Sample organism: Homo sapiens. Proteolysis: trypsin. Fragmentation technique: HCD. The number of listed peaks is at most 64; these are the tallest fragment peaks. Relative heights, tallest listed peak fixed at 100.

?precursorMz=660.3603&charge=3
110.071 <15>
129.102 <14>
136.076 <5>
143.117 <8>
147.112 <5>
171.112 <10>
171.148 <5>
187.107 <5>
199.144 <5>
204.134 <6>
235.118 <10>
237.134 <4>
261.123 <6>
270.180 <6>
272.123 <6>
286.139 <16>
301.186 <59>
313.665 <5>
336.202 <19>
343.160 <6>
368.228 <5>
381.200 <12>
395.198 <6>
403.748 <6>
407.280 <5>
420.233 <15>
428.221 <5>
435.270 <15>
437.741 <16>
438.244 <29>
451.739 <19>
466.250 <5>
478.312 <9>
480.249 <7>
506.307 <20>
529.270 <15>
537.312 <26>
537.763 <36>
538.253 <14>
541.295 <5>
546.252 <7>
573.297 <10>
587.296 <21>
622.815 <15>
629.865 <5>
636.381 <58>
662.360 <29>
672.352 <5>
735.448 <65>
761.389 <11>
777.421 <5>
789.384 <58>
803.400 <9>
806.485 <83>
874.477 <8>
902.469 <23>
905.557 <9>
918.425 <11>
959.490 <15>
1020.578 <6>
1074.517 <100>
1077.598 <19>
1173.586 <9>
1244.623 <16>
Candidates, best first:
* GVDRTPYLGDVAVVVHPGK (confidence 0.99)
Modified residues: none | Matched intensity: 86% | Protein match: Dihydropyrimidinase-related protein 5 (DPYSL5, Q9BPU6) | Taxon: Homo sapiens | Precursor neutral mass: 1978.059 Da
Annotation:
y1 147.112
y2 204.134
y3 301.186
y4 438.244
y5 537.312
y6 636.381
y7 735.448
y7++ 368.228
y8 806.485
y8++ 403.748
y9 905.557
y10 1020.578
y11 1077.598
b3 272.123
b4 428.221
b5 529.270
b6++ 313.665
b7 789.384
b7++ 395.198
b8 902.469
b8++ 451.739
b9 959.490
b9++ 480.249
b10 1074.517
b10++ 537.763
b11 1173.586
b11++ 587.296
b12 1244.623
b12++ 622.815
b13++ 672.352
y2-NH3 187.107
y4-H2O 420.233
a2 129.102
a7 761.389
a8 874.477
internal LG-CO 143.117
internal LG 171.112
internal VV-CO 171.148
internal VV 199.144
internal HP 235.118
internal VH 237.134
internal PY 261.123
internal VAV 270.180
internal LGD 286.139
internal VVH 336.202
internal GDVA 343.160
internal VVVH 435.270
internal PYLGD 546.252
H immonium 110.071
Y immonium 136.076